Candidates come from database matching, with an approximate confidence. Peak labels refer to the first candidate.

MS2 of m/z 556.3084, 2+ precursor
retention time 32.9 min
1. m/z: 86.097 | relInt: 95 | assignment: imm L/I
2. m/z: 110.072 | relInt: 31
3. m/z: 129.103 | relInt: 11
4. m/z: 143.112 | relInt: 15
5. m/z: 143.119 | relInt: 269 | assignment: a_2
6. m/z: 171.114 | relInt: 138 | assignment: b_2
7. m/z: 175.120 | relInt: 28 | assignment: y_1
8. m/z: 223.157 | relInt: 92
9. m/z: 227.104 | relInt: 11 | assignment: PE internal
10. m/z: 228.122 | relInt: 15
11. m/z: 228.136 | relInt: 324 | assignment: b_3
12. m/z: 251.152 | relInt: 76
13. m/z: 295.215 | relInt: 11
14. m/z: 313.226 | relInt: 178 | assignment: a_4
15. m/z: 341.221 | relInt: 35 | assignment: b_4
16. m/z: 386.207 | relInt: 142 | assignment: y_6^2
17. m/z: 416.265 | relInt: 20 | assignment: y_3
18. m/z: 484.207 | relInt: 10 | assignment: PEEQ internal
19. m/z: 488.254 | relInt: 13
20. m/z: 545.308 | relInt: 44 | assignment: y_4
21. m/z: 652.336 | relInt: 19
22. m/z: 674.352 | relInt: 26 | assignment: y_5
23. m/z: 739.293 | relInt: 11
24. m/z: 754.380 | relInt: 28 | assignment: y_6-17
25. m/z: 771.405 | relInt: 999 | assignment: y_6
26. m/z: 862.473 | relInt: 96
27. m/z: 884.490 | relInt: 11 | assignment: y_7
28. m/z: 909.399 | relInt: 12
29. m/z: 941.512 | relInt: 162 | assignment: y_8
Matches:
* AVGIPEEQLR	high
Calculated mass: 1110.6033 Da
Precursor error: -1.0 ppm
Explained intensity: 86%
Bonds covered: 7 of 9
Observed mass: 1110.602 Da
Specificity: one end was not made by the enzyme
Order taken from the database: A1-V2, Q8-L9

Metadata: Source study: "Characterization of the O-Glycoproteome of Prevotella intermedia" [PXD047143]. The sample was taken from Prevotella intermedia ATCC 25611 = DSM 20706. Experimental condition: strain: ATCC 25611. Peptides were generated by digestion with trypsin. Spectra from Orbitrap Fusion Lumos.